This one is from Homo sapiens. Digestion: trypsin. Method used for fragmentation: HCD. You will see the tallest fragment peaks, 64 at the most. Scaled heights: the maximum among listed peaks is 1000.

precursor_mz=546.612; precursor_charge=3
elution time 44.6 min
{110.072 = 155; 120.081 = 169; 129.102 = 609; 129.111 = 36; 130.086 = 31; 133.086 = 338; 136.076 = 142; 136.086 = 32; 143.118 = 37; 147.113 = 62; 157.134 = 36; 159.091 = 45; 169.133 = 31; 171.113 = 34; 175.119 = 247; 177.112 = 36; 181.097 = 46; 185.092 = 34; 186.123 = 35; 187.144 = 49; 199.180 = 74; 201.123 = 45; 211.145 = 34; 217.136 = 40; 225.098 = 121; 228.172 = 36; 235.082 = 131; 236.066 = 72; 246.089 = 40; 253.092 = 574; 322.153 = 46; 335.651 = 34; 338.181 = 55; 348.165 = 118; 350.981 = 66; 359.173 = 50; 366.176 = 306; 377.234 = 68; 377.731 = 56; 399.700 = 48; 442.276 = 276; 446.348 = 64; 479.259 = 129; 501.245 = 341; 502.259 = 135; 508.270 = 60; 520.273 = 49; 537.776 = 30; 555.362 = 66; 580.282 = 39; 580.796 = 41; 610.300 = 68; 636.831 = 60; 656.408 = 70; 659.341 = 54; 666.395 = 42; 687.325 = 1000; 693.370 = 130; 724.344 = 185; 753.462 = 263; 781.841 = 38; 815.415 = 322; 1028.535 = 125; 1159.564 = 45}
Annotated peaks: 175.119 is y1 +R | 338.181 is y2 +Y | 501.245 is y3 +Y | 687.325 is y4 +W | 815.415 is y5 +K | 1028.535 is y7 +NV | 1159.564 is y8 +M | 580.282 is y8²⁺ | 636.831 is y9²⁺ +L | 693.370 is y10²⁺ +L | 508.270 is y11³⁺ +H | 253.092 is b2 +DH | 366.176 is b3 +L | 479.259 is b4 +L | 610.300 is b5 +M | 724.344 is b6 +N | 335.651 is y4-NH3²⁺ | 399.700 is y5-NH3²⁺ | 235.082 is b2-H2O | 348.165 is b3-H2O | 225.098 is a2 | 228.172 is internal VK | 246.089 is internal MN | 359.173 is internal LMN | 110.072 is imm. H | 136.076 is imm. Y | 159.091 is imm. W
Assignment: DHLLMNVKWYYR
Confidence: 99%
Modifications: none
Calculated monoisotopic mass: 1636.8184 Da
Explained intensity: 59%
Cleavages seen: 11 of 11
Protein: Arginine-glutamic acid dipeptide repeats protein (RERE, Q9P2R6)
Protein positions: 178-189
Order not fixed by the main ion series: none